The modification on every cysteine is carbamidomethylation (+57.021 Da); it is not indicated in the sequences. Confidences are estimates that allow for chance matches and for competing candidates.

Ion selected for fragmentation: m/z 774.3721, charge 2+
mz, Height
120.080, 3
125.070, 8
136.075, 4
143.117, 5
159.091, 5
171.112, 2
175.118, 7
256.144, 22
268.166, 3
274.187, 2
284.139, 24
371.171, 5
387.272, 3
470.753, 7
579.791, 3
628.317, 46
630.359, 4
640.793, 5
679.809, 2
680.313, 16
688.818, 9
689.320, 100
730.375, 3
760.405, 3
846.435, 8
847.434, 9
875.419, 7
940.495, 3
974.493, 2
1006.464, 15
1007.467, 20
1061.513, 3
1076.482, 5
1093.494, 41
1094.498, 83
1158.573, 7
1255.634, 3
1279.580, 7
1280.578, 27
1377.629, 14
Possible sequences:
  YEPPSVWGCVPTR (confidence 90%)
Elemental formula: C70H102N18O20S
Calculated monoisotopic mass: 1546.7238 Da
Backbone bonds with an ion: 6 of 12
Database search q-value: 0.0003
Taxon: Toxoplasma gondii
Observed mass: 1546.730 Da
Residues the ladder does not order: Y1-E2, W7-T12
What each peak is: 136.08 -> imm(Y) | 159.09 -> imm(W) | 175.12 -> y1 | 579.79 -> y10++ | 628.32 -> y11++ | 875.42 -> y7 | 974.49 -> y8 | 1061.51 -> y9 | 1158.57 -> y10 | 1255.63 -> y11
Apparently also in the isolation window: GLPWSCSENEIVR (2+, m/z 773.87): 171.11 -> b2 | 268.17 -> b3 | 274.19 -> y2 | 387.27 -> y3 | 630.36 -> y5 | 846.44 -> y7 | 1006.46 -> y8 | 1093.49 -> y9 | 1279.58 -> y10

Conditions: Origin (species): Toxoplasma gondii ME49. Protease: trypsin. Spectra were acquired on Orbitrap Eclipse.